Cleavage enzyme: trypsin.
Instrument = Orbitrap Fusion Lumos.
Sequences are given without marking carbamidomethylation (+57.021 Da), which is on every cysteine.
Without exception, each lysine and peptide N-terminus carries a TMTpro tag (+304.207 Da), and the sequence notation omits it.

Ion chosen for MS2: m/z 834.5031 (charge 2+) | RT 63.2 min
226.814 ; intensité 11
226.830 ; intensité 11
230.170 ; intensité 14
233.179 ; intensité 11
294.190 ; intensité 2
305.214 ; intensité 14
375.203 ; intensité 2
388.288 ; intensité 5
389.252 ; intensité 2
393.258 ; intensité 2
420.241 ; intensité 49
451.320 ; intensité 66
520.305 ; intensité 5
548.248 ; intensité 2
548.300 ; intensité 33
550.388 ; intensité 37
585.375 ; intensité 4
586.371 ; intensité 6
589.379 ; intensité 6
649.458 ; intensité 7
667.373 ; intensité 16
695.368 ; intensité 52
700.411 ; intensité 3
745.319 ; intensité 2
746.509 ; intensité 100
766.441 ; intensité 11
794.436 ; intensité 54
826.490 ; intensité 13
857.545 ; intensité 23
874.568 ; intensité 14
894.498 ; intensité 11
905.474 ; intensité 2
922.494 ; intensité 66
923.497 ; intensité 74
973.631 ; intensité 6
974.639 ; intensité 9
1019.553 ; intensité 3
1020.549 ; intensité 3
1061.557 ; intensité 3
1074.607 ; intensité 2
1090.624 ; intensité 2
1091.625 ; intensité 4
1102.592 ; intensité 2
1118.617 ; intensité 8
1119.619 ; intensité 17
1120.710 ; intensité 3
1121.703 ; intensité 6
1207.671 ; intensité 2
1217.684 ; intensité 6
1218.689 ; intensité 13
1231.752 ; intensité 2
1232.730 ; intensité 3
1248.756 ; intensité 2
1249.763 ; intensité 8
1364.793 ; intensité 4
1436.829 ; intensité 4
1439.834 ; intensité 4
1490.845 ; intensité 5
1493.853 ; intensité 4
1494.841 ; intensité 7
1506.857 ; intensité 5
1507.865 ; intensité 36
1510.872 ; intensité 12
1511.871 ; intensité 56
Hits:
  DQFVQPVVK | 99%
Modifications: only the fixed ones
Formula: C65[13C]14H128N14[15N]4O20
Calculated monoisotopic mass: 1666.9903 Da
Precursor mass error: +0.8 ppm
Matched intensity: 69%
Cleavages seen: 8 of 8
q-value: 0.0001
Neutral mass: 1666.992 Da
Residues whose order the peaks leave open: none
Ions assigned: [(451.320, "y1"), (550.388, "y2"), (649.458, "y3"), (746.509, "y4"), (874.568, "y5"), (973.631, "y6"), (1120.710, "y7"), (1248.756, "y8"), (420.241, "b1"), (548.300, "b2"), (695.368, "b3"), (794.436, "b4"), (922.494, "b5"), (1019.553, "b6"), (1118.617, "b7"), (1217.684, "b8"), (857.545, "y5-NH3"), (905.474, "b5-NH3"), (520.305, "a2"), (667.373, "a3"), (766.441, "a4"), (894.498, "a5"), (1090.624, "a7"), (375.203, "internal QFV"), (305.214, "whole tag"), (923.497, "b5 iso1"), (1020.549, "b6 iso1")]